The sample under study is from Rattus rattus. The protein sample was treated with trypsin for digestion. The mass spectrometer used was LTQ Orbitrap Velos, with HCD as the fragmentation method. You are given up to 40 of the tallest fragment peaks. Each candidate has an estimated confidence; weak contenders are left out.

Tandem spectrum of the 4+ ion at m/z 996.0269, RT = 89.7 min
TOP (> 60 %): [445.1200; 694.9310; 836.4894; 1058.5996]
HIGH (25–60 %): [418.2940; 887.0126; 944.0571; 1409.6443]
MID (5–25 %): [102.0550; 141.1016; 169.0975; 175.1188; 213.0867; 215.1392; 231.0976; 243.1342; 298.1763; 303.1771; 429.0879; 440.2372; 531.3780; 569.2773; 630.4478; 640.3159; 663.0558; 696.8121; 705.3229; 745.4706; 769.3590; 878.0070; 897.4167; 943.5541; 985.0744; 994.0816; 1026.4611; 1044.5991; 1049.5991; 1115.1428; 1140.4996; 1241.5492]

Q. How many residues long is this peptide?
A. It has 32 residues.

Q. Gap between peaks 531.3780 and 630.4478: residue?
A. That is a gap of 99.0698, so it matches valine (V) (residue mass 99.0684).

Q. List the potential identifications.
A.
  [+304.2054]-LIVDVIRFQPGETLTEILETPATNEQEAEHQR [confident]

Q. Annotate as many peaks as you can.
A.
- 102.0550: immonium E
- 141.1016: internal PA-CO
- 169.0975: internal PA
- 175.1188: y1
- 213.0867: internal ET-H2O
- 215.1392: internal TL
- 231.0976: internal ET
- 243.1342: internal EI
- 303.1771: y2
- 418.2940: b1
- 440.2372: y3
- 531.3780: b2
- 569.2773: y4
- 630.4478: b3
- 640.3159: y5
- 694.9310: b9++
- 696.8121: y12-NH3++
- 705.3229: y12++
- 745.4706: b4
- 769.3590: y6
- 836.4894: b12++
- 878.0070: b13-H2O++
- 887.0126: b13++
- 897.4167: y7
- 943.5541: b14++
- 944.0571: b14++ isotope
- 985.0744: b15-H2O++
- 994.0816: b15++
- 1026.4611: y8
- 1049.5991: b16-H2O++
- 1058.5996: b16++
- 1115.1428: b17++
- 1140.4996: y9
- 1241.5492: y10
- 1409.6443: y12

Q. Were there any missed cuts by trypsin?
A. Yes: after R7 (1 in all).

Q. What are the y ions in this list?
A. y1, y2, y3, y4, y5, y6, y7, y8, y9, y10 and y12.